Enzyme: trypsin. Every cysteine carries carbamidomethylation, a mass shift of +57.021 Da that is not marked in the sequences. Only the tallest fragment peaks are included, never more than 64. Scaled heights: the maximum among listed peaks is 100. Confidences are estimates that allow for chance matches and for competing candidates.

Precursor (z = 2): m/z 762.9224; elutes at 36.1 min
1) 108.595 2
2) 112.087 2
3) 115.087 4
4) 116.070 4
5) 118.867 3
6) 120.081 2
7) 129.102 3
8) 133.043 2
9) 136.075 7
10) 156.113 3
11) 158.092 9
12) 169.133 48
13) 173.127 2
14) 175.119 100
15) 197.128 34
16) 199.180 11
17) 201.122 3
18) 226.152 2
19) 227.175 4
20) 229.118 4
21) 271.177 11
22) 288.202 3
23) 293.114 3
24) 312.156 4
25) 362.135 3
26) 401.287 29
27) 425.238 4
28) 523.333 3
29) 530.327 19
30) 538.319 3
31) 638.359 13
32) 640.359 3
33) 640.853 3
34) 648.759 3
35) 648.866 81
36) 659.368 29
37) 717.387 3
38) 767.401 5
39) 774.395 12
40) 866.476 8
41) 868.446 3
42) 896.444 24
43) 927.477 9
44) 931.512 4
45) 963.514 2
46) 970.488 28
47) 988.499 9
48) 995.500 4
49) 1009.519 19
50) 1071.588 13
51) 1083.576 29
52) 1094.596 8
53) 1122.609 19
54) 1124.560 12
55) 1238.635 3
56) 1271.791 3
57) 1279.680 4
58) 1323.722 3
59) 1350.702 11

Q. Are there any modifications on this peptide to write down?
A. No modifications to list.

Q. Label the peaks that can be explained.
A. 175.119 (y1 +R) | 288.202 (y2 +I) | 401.287 (y3 +I) | 530.327 (y4 +E) | 659.368 (y5 +E) | 774.395 (y6 +D) | 648.866 (y11 2+) | 229.118 (b2 +LD) | 425.238 (b4 +PV) | 538.319 (b5 +I) | 866.476 (b8 +GRD) | 995.500 (b9 +E) | 1124.560 (b10 +E) | 1350.702 (b12 +II) | 158.092 (y1-NH3) | 271.177 (y2-NH3) | 970.488 (y8-NH3) | 1083.576 (y9-NH3) | 1279.680 (y11-NH3) | 640.359 (y11-NH3 2+) | 201.122 (a2) | 169.133 (int(PV-CO)) | 197.128 (int(PV)) | 199.180 (int(II-CO)) | 227.175 (int(II)) | 312.156 (int(DPV)) | 523.333 (int(PVIGR)) | 638.359 (int(PVIGRD)) | 112.087 (imm R-NH3)

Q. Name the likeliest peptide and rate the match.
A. {"LDPVIGRDEEIIR": "99%"}

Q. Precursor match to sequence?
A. Calculated m/z: 762.9227; error: -0.3 ppm.

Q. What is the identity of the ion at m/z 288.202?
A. m/z 288.202 is identified as y2, representing the last 2 residues (IR), charge 1+.